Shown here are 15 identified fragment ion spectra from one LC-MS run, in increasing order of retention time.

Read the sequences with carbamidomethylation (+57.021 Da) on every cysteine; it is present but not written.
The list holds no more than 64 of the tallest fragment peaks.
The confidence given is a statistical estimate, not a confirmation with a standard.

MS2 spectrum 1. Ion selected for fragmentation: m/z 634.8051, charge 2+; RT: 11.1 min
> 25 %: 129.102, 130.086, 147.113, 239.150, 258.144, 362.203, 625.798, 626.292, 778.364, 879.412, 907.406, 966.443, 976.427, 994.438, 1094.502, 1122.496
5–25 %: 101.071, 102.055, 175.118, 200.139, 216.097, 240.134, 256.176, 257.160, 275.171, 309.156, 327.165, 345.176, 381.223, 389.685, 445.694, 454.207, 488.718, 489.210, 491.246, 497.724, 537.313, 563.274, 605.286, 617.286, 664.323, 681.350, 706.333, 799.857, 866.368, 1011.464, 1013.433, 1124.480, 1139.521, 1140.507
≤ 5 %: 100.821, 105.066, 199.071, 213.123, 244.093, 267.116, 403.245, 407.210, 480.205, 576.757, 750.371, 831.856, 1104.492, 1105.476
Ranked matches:
  VRFCTNESQK (near certain, 99%)
Share of listed intensity explained: 87%
Protein's organism: Homo sapiens
Peak identities:
Imm-Q	101.07
Imm-E	102.06
y1-H2O	129.10
y1-NH3	130.09
y1	147.11
internal TN	216.10
b2-NH3	239.15
internal NE	244.09
b2	256.18
y2-H2O	257.16
y2-NH3	258.14
y2	275.17
y3-NH3	345.18
y3	362.20
b6(2+)	389.69
b3	403.25
b7-NH3(2+)	445.69
b7(2+)	454.21
b8-H2O(2+)	488.72
b8-NH3(2+)	489.21
y4	491.25
b8(2+)	497.72
b4	563.27
y9-NH3(2+)	576.76
y5	605.29
parent-H2O(2+)	625.80
parent-NH3(2+)	626.29
b5	664.32
y6	706.33
a6	750.37
b6	778.36
y7	866.37
a7	879.41
b7	907.41
a8	966.44
b8-H2O	976.43
b8	994.44
y8	1013.43
a9	1094.50
b9-H2O	1104.49
b9-NH3	1105.48
b9	1122.50

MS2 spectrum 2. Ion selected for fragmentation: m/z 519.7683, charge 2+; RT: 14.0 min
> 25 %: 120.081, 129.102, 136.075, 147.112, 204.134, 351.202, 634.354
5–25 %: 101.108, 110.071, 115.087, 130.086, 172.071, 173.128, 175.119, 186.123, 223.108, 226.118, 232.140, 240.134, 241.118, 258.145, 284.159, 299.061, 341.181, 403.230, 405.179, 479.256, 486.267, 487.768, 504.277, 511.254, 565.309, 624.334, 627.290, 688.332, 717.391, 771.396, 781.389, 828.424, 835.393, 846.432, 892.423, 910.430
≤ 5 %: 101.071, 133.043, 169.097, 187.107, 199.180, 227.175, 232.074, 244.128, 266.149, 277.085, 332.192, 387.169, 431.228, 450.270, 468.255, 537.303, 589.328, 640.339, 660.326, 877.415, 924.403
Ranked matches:
  KEM(ox)PSVFGK (near certain, 99%)
Share of listed intensity explained: 73%
Peak identities:
a1	101.11
Imm-F	120.08
y1-H2O	129.10
y1-NH3	130.09
y1	147.11
y2-H2O	186.12
y2-NH3	187.11
y2	204.13
b2-H2O	240.13
b2-NH3	241.12
b2	258.15
internal PSV-H2O	266.15
internal EM(ox)	277.09
internal PSV	284.16
b3-CH4SO	341.18
y3	351.20
b3-H2O	387.17
b3	405.18
internal PSVF	431.23
y4	450.27
parent-CH4SO(2+)	487.77
parent-NH3(2+)	511.25
y5	537.30
b6-CH4SO	624.33
y6	634.35
b6	688.33
y7-CH4SO	717.39
b7-CH4SO	771.40
y7	781.39
b8-CH4SO	828.42
b7	835.39
y8-CH4SO	846.43
b8	892.42
y8	910.43
Likely also present: KTGQAPGYSYTAANK (3+, m/z 519.59): y3 332.19, y4 403.23, b5 486.27, y5 504.28, b7 640.34

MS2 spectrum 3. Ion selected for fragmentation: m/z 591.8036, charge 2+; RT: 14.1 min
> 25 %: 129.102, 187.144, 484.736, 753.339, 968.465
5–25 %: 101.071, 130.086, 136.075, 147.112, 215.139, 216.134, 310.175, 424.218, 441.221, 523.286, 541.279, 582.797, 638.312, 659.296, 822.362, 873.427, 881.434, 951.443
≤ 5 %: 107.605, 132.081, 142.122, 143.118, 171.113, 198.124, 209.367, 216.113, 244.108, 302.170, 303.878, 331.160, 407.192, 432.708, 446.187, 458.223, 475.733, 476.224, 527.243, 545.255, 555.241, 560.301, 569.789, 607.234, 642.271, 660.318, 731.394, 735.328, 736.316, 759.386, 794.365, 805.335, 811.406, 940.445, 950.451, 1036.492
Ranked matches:
  TLSKDDVNYK (near certain, 99%)
Share of listed intensity explained: 88%
Protein's organism: Homo sapiens
Peak identities:
y1-H2O	129.10
y1-NH3	130.09
Imm-Y	136.08
y1	147.11
a2	187.14
internal SK-H2O	198.12
b2	215.14
internal SK	216.13
b3	302.17
y2	310.18
internal SKD	331.16
y3-NH3	407.19
y3	424.22
y7-NH3(2+)	432.71
y7(2+)	441.22
internal SKDD	446.19
internal KDDV	458.22
y8-H2O(2+)	475.73
y8-NH3(2+)	476.22
y8(2+)	484.74
y4	523.29
y9(2+)	541.28
parent-H2O(2+)	582.80
y5	638.31
b6	660.32
a7	731.39
y6-H2O	735.33
y6-NH3	736.32
y6	753.34
b7	759.39
b8	873.43
y7	881.43
y8-H2O	950.45
y8-NH3	951.44
y8	968.47
b9	1036.49

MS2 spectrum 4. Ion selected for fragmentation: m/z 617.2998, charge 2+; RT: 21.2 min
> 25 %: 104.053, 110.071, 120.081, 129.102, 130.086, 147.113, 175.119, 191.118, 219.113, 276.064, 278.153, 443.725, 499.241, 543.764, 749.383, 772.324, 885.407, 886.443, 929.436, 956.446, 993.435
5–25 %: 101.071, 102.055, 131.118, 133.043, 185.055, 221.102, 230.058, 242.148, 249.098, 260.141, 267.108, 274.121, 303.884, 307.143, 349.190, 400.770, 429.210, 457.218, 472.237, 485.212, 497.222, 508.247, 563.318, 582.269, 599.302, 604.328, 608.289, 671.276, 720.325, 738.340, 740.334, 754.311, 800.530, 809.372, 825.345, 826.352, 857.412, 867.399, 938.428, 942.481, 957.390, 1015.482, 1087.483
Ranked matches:
  FAEHGETLAMK (near certain, 99%)
Share of listed intensity explained: 75%
Peak identities:
Imm-E	102.06
Imm-M	104.05
Imm-H	110.07
Imm-F	120.08
y1-H2O	129.10
y1-NH3	130.09
y1	147.11
a2	191.12
b2	219.11
internal EH-H2O	249.10
y2-H2O	260.14
internal EH	267.11
y2	278.15
y3	349.19
y8(2+)	443.73
a4	457.22
b4	485.21
y9-H2O(2+)	499.24
y9(2+)	508.25
y10(2+)	543.76
y5	563.32
parent-H2O(2+)	608.29
b6	671.28
y7	749.38
b7-H2O	754.31
b7	772.32
a8	857.41
b8-H2O	867.40
b8	885.41
y8	886.44
b9-H2O	938.43
b9	956.45
y9	1015.48
b10	1087.48

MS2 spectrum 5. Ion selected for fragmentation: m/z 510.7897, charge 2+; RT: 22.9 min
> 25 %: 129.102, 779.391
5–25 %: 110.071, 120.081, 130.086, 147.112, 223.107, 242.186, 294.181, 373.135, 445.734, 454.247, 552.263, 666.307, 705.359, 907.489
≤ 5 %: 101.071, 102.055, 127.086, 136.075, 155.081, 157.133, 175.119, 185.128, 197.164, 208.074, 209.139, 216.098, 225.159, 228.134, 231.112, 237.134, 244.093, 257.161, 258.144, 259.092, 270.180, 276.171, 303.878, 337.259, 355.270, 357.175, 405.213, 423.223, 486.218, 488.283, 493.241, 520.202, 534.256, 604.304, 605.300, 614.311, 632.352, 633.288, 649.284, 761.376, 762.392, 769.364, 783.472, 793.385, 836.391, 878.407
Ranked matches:
  IKINEEFK (near certain, 99%)
Share of listed intensity explained: 80%
Protein's organism: Homo sapiens
Peak identities:
Imm-E	102.06
Imm-F	120.08
y1-H2O	129.10
y1-NH3	130.09
y1	147.11
internal NE-CO	216.10
b2-NH3	225.16
internal IN	228.13
b2	242.19
internal NE	244.09
internal EE	259.09
y2-H2O	276.17
y2	294.18
b3-H2O	337.26
b3	355.27
internal INE	357.18
internal NEE	373.14
y3-H2O	405.21
y3	423.22
y7-NH3(2+)	445.73
y7(2+)	454.25
internal INEE	486.22
internal NEEF	520.20
y4-H2O	534.26
y4	552.26
y5-NH3	649.28
y5	666.31
y6-H2O	761.38
y6	779.39
y7	907.49

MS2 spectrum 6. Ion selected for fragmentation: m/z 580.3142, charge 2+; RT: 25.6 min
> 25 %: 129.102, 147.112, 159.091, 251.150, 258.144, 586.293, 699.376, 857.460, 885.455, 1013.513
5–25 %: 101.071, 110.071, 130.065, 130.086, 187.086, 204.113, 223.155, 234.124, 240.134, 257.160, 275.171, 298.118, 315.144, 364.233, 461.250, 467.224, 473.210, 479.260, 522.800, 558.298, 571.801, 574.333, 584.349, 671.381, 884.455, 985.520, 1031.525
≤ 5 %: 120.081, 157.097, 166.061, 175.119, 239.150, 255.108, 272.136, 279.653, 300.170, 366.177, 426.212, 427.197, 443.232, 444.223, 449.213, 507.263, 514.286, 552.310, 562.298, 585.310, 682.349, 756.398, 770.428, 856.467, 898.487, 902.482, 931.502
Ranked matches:
  DRNSILWQK (near certain, 99%)
Share of listed intensity explained: 76%
Protein's organism: Homo sapiens
Peak identities:
Imm-Q	101.07
y1-H2O	129.10
y1-NH3	130.09
y1	147.11
Imm-W	159.09
b2-NH3	255.11
y2-H2O	257.16
y2-NH3	258.14
b2	272.14
y2	275.17
internal LW	300.17
internal WQ	315.14
b7(2+)	443.23
y3-NH3	444.22
y3	461.25
b4	473.21
b8(2+)	507.26
y8-NH3(2+)	514.29
y8(2+)	522.80
a5	558.30
parent-NH3(2+)	571.80
y4	574.33
b5	586.29
a6	671.38
b6-NH3	682.35
b6	699.38
a7	857.46
b7	885.46
a8	985.52
b8	1013.51

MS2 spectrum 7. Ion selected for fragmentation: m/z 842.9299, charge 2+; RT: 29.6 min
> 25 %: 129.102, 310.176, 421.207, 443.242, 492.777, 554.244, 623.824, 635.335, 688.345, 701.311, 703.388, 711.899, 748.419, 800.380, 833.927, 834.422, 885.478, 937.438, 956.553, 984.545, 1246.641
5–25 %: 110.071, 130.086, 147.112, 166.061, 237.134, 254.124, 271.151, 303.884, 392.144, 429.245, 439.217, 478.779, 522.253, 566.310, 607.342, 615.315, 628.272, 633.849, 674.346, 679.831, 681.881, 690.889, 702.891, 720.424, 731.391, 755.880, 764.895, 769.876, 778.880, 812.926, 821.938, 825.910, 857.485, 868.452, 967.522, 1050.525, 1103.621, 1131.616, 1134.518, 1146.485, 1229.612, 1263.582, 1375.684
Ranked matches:
  NRNHLLHVFDEYK (near certain, 99%)
Share of listed intensity explained: 78%
Protein's organism: Homo sapiens
Peak identities:
Imm-H	110.07
y1-H2O	129.10
y1-NH3	130.09
y1	147.11
internal HV	237.13
b2-NH3	254.12
b2	271.15
y2	310.18
internal FDE	392.14
y3-H2O	421.21
y3	439.22
b7(2+)	443.24
b8(2+)	492.78
b4	522.25
y4	554.24
b9(2+)	566.31
a5	607.34
b10-NH3(2+)	615.32
b10(2+)	623.82
b5	635.34
b11-NH3(2+)	679.83
b11(2+)	688.35
y5	701.31
a6	720.42
b6-NH3	731.39
b6	748.42
b12(2+)	769.88
y6	800.38
parent-H2O(2+)	833.93
parent-NH3(2+)	834.42
a7	857.49
b7-NH3	868.45
b7	885.48
y7	937.44
a8	956.55
b8-NH3	967.52
b8	984.55
y8	1050.53
a9	1103.62
b9	1131.62
b10-NH3	1229.61
b10	1246.64
b11	1375.68

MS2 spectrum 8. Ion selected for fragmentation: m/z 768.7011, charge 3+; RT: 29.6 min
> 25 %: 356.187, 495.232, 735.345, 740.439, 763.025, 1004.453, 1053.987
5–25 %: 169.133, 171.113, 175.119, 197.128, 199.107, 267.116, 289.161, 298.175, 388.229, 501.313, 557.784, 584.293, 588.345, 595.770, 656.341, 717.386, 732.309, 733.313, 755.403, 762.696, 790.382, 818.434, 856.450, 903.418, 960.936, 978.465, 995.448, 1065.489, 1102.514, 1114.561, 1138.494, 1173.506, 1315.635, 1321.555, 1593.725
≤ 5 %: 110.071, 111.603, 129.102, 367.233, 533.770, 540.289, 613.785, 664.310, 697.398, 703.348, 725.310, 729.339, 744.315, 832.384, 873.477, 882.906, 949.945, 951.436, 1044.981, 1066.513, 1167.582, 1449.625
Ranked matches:
  WRRPDYDGGSPNLSYHVER (near certain, 99%)
Share of listed intensity explained: 30%
Protein's organism: Homo sapiens
Peak identities:
Imm-H	110.07
y1	175.12
b5(2+)	356.19
b7(2+)	495.23
y4	540.29
y9(2+)	557.78
b10(2+)	595.77
y5	703.35
parent-H2O(3+)	762.70
parent-NH3(3+)	763.03
y6	790.38
b15(2+)	882.91
b16(2+)	951.44
b18(2+)	1065.49
y9	1114.56
b10-NH3	1173.51
y12	1315.64
y14	1593.73

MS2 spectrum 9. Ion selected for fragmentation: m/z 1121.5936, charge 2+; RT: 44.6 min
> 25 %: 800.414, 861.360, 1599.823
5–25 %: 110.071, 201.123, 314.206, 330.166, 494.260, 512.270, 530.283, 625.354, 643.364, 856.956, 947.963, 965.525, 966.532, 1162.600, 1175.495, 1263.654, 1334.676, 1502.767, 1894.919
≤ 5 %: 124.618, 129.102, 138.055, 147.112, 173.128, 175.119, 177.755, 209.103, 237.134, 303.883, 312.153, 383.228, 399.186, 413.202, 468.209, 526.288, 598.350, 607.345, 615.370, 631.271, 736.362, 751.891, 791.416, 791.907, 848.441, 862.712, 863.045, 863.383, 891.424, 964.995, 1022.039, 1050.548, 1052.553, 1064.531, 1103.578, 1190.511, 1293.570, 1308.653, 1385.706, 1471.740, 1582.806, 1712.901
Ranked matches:
  TVLSELPPAATGSGLATNVCRK (very likely, 90%)
Share of listed intensity explained: 65%
Protein's organism: Homo sapiens
Peak identities:
y1-H2O	129.10
y1	147.11
a2	173.13
b2	201.12
internal LSE-H2O	312.15
b3	314.21
internal LSE	330.17
b4-H2O	383.23
b5-H2O	512.27
b5	530.28
a6	615.37
b6-H2O	625.35
b6	643.36
y15(2+)	751.89
y16-H2O(2+)	791.42
y16-NH3(2+)	791.91
y16(2+)	800.41
y7	848.44
y17(2+)	856.96
y19(2+)	965.00
y11	1162.60
y12	1263.65
y13	1334.68
y15	1502.77
y16-NH3	1582.81
y16	1599.82
y17	1712.90

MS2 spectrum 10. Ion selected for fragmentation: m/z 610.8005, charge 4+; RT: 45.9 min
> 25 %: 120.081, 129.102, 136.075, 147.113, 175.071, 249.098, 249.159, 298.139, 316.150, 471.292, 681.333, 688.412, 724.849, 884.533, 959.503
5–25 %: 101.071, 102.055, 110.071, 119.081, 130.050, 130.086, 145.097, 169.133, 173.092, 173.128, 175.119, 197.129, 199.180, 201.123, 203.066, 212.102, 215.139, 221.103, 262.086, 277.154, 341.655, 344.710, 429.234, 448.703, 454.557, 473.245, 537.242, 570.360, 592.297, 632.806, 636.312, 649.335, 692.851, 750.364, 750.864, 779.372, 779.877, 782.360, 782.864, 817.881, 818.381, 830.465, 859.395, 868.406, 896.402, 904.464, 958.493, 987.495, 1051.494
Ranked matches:
  DSIIYLTADSPNVM(ox)TTFRHDK (near certain, 99%)
Share of listed intensity explained: 48%
Protein's organism: Homo sapiens
Peak identities:
Imm-H	110.07
Imm-F	120.08
y1-H2O	129.10
y1-NH3	130.09
Imm-Y	136.08
y1	147.11
a2	175.07
b2	203.07
b3-H2O	298.14
b3	316.15
b4	429.23
y11(3+)	454.56
b5	592.30
y10(2+)	632.81
y11-CH4SO(2+)	649.34
y11(2+)	681.33
y12-CH4SO(2+)	692.85
y12(2+)	724.85
y13-CH4SO(2+)	750.36
y13-CH4SO(2+) isotope	750.86
y13(2+)	782.36
y13(2+) isotope	782.86
y14(2+)	817.88
y14(2+) isotope	818.38
y15-H2O(2+)	859.40
y15(2+)	868.41
y7	904.46
y8-CH4SO	987.50
y8	1051.49

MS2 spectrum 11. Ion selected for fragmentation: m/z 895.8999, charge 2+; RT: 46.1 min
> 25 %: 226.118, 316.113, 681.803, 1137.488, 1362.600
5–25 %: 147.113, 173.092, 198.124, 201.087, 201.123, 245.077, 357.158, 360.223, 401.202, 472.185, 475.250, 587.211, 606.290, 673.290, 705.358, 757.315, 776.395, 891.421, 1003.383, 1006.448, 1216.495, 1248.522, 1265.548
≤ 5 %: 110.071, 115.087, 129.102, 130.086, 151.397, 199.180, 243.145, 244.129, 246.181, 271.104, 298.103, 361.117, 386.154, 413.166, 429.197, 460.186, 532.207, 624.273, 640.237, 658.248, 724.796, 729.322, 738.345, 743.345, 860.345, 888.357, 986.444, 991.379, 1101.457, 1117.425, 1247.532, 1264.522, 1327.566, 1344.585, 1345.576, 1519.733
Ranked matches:
  AEDLPQMDDAVMDNVK (near certain, 99%)
Share of listed intensity explained: 86%
Protein's organism: Homo sapiens
Peak identities:
y1-H2O	129.10
y1-NH3	130.09
y1	147.11
a2	173.09
internal PQ-CO	198.12
b2	201.09
internal PQ	226.12
internal ED	245.08
y2	246.18
b3-H2O	298.10
b3	316.11
internal PQM	357.16
y3	360.22
internal MDN	361.12
a4	401.20
b4	429.20
internal VMDN	460.19
internal PQMD	472.19
y4	475.25
internal PQMDD	587.21
y5	606.29
y11-H2O(2+)	624.27
internal PQMDDA	658.25
y12-NH3(2+)	673.29
y12(2+)	681.80
y6	705.36
y13(2+)	738.35
y7	776.40
y8	891.42
y9	1006.45
y10	1137.49
y11-H2O	1247.53
y11-NH3	1248.52
y11	1265.55
y12-H2O	1344.59
y12-NH3	1345.58
y12	1362.60

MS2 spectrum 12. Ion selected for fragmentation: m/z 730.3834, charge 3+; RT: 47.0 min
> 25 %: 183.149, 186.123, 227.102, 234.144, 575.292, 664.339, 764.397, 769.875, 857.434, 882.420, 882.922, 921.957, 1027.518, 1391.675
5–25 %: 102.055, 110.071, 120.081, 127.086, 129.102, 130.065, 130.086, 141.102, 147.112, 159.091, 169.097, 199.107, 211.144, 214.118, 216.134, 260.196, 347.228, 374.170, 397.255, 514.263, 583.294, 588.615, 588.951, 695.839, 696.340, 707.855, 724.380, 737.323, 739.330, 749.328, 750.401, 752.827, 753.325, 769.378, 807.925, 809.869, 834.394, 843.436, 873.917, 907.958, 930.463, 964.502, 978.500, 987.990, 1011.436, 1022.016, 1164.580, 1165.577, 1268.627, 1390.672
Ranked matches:
  FVRGDARPAEIDSLWEISK (very likely, 90%)
Share of listed intensity explained: 34%
Protein's organism: Homo sapiens
Peak identities:
Imm-E	102.06
Imm-F	120.08
y1-H2O	129.10
y1-NH3	130.09
y1	147.11
Imm-W	159.09
y2-H2O	216.13
y2	234.14
y3	347.23
b5	575.29
b12(2+)	664.34
b13(2+)	707.86
parent-H2O(3+)	724.38
b14(2+)	764.40
y14(2+)	807.93
b15(2+)	857.43
b16(2+)	921.96
b17(2+)	978.50
b18(2+)	1022.02
Likely also present: NVPLPEFPEHPFQEEHLK (3+, m/z 729.70): b2 214.12, y2 260.20, y3 397.26, y7 930.46, y8 1027.52, y9 1164.58, y11 1390.67

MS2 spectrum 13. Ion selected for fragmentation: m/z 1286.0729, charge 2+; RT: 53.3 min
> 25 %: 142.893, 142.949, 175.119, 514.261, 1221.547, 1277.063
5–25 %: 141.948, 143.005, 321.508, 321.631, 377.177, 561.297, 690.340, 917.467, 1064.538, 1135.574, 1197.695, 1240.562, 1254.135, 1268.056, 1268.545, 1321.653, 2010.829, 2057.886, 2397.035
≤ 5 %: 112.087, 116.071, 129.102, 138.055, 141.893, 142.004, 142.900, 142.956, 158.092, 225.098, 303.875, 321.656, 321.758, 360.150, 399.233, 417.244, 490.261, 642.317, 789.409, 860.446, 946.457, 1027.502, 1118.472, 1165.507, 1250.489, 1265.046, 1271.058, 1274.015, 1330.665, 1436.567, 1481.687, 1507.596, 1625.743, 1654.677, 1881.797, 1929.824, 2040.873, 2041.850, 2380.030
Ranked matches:
  EIRDQGSCGSCWAFGAVEAISDR (near certain, 99%)
Share of listed intensity explained: 63%
Protein's organism: Homo sapiens
Peak identities:
Imm-R-NH3	112.09
y1-NH3	158.09
y1	175.12
y3-NH3	360.15
y3	377.18
b3	399.23
y4	490.26
b4	514.26
y5	561.30
b5	642.32
y6	690.34
y7	789.41
y8	860.45
y9	917.47
y10	1064.54
y11	1135.57
y22(2+)	1221.55
b11	1250.49
parent-H2O(2+)	1277.06
y12	1321.65
b12	1436.57
y13	1481.69
b13	1507.60
y15	1625.74
b14	1654.68
b17	1881.80
y18	1929.82
b18	2010.83
y19	2057.89
b22	2397.04

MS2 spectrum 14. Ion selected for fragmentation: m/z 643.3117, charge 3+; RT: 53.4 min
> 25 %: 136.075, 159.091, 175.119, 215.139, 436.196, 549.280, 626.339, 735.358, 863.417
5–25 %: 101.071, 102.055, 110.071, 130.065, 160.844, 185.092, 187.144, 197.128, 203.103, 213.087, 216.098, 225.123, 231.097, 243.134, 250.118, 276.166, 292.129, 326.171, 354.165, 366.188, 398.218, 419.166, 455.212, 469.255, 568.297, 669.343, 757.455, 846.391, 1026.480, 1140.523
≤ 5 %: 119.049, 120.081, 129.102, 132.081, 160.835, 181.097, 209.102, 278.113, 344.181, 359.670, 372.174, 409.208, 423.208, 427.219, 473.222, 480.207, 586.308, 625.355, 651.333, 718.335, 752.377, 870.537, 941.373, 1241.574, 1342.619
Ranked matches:
  ELETLTTNYQWLCTR (near certain, 99%)
Share of listed intensity explained: 76%
Protein's organism: Homo sapiens
Peak identities:
Imm-Q	101.07
a1	102.06
Imm-Y	136.08
Imm-W	159.09
y1	175.12
internal TT-H2O	185.09
internal TT	203.10
internal ET-H2O	213.09
a2	215.14
internal TN	216.10
b2-H2O	225.12
internal ET	231.10
b2	243.13
internal NY-CO	250.12
y2	276.17
internal NY	278.11
internal YQ	292.13
a3	344.18
b3-H2O	354.17
y5-NH3(2+)	359.67
b3	372.17
y3-NH3	419.17
y6-H2O(2+)	423.21
y3	436.20
b4-H2O	455.21
b4	473.22
internal TTNY	480.21
y4	549.28
b5-H2O	568.30
b5	586.31
b6-H2O	669.34
y5-NH3	718.34
y5	735.36
y6-NH3	846.39
y6	863.42
y7	1026.48
y8	1140.52
y9	1241.57
y10	1342.62

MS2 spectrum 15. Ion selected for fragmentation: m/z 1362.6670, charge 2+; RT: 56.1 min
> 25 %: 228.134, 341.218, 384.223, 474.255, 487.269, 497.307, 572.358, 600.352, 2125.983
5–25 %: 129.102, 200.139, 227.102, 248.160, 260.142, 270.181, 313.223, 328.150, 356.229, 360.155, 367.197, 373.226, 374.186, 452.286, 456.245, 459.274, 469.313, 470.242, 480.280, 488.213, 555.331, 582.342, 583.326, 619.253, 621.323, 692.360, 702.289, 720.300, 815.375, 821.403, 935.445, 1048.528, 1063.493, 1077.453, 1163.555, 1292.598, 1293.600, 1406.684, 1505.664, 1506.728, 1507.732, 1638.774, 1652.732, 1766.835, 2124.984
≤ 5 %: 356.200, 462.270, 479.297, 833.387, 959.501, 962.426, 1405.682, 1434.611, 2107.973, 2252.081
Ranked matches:
  MKNLIPFDQMTIEDLNEAFPETK (near certain, 99%)
Share of listed intensity explained: 72%
Protein's organism: Homo sapiens
Peak identities:
y1-H2O	129.10
internal NL-CO	200.14
internal PE	227.10
internal NL	228.13
y2	248.16
b2	260.14
internal PET	328.15
internal NLI	341.22
internal KNL	356.23
internal PFD	360.16
b3	374.19
y4-H2O	456.25
a4	459.27
internal KNLI	469.31
b4-NH3	470.24
y4	474.26
b4	487.27
internal PFDQ	488.21
a5	572.36
b5-H2O	582.34
b5-NH3	583.33
b5	600.35
internal PFDQM	619.25
y5	621.32
y6	692.36
internal PFDQMT	720.30
y7	821.40
y8	935.45
b8	959.50
y9	1048.53
y10	1163.56
y11	1292.60
y11 isotope	1293.60
y12	1405.68
y12 isotope	1406.68
y13	1506.73
y13 isotope	1507.73
y18	2124.98

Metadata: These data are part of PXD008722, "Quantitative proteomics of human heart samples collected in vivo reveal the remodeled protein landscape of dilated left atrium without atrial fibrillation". Sample from Homo sapiens. Sample details: material: right atrium biopsy; clinical group: mitral valve regurgitation; fraction: 3. The digestion used trypsin. Acquired on Q Exactive with HCD.